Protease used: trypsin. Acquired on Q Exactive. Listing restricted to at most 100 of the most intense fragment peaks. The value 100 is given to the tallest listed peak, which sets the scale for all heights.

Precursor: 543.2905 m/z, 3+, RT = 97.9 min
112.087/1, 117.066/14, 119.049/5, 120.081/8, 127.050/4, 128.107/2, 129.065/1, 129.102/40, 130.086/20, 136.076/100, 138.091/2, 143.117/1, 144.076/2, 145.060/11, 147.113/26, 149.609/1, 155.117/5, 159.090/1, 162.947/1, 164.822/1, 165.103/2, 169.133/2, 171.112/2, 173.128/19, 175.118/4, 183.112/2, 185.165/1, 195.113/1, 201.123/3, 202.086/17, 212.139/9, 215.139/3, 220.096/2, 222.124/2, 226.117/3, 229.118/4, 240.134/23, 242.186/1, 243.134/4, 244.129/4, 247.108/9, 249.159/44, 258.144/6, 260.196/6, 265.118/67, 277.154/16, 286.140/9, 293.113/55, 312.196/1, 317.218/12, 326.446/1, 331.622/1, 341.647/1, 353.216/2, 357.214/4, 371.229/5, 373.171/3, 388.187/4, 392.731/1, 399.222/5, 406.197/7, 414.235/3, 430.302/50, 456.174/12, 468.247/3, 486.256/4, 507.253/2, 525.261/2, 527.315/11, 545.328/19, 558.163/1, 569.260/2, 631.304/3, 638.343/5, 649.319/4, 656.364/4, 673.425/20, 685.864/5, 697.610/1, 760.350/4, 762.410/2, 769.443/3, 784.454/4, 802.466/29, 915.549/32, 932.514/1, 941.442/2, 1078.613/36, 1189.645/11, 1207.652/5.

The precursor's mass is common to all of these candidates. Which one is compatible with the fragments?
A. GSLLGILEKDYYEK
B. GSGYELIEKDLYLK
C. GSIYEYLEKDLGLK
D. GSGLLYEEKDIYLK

C; GSIYEYLEKDLGLK. In terms of matched b and y ions, the counts are 6 for A, 4 for B, 13 for C and 4 for D.

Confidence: 99%
Fragment ions: y1 at 147.113, y2 at 260.196, y3 at 317.218, y4 at 430.302, y5 at 545.328, y6 at 673.425, y7 at 802.466, y8 at 915.549, y9 at 1078.613, y10 at 1207.652, y11^2+ at 685.864, b2 at 145.060, b3 at 258.144, y1-H2O at 129.102, y1-NH3 at 130.086, y2-H2O at 242.186, y5-H2O at 527.315, y7-H2O at 784.454, y7-H2O^2+ at 392.731, y10-H2O at 1189.645, b2-H2O at 127.050, b3-H2O at 240.134, a2 at 117.066, LG-CO internal at 143.117, LG internal at 171.112, SI-CO internal at 173.128, SI-H2O internal at 183.112, SI internal at 201.123, LE-CO internal at 215.139, DL internal at 229.118, LE internal at 243.134, KD internal at 244.129, IY-CO internal at 249.159, YE-CO internal at 265.118, IY internal at 277.154, DLG internal at 286.140, YE internal at 293.113, LEK-H2O internal at 353.216, KDL internal at 357.214, LEK internal at 371.229, EKD internal at 373.171, IYE-H2O internal at 388.187, DLGL internal at 399.222, IYE internal at 406.197, KDLG internal at 414.235, YEY internal at 456.174, LEKD internal at 486.256, IYEY internal at 569.260, immonium Y at 136.076